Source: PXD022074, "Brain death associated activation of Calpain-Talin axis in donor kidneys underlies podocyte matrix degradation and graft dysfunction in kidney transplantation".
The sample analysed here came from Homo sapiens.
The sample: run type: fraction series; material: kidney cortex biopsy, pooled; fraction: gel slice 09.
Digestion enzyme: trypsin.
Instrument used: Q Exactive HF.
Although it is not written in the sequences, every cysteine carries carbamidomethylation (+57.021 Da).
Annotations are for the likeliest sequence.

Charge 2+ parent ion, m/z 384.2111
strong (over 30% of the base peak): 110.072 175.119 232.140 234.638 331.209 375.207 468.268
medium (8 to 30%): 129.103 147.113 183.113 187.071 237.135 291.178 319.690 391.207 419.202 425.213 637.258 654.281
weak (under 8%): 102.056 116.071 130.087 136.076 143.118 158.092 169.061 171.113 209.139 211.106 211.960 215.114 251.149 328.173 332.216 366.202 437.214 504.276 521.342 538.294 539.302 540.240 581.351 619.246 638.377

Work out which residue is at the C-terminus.
R, arginine.

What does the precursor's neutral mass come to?
From (m/z − 1.00728) × 2 we get 766.408 Da.

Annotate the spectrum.
y1 +R: 175.119
y2 +G: 232.140
y3 +V: 331.209
y4 +H: 468.268
y4^2: 234.638
y5 +L: 581.351
y5^2: 291.178
y6 +G: 638.377
y6^2: 319.690
b2 +EG: 187.071
b4 +LH: 437.214
y1-NH3: 158.092
y2-NH3: 215.114
b2-H2O: 169.061
b4-H2O: 419.202
a1: 102.056
prec-H2O^2: 375.207
internal GL-CO: 143.118
internal GL: 171.113
internal HV-CO: 209.139
internal HV: 237.135
internal LH: 251.149
imm H: 110.072

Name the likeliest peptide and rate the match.
EGLHVGR
Confidence: secure

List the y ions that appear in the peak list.
y1, y2, y3, y4, y5 and y6.

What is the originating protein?
Mitotic interactor and substrate of PLK1 (MISP, Q8IVT2), residues 368 to 374.

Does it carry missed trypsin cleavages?
No.

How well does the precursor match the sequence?
By calculation the m/z is 384.2116, which means an error of -1.2 ppm.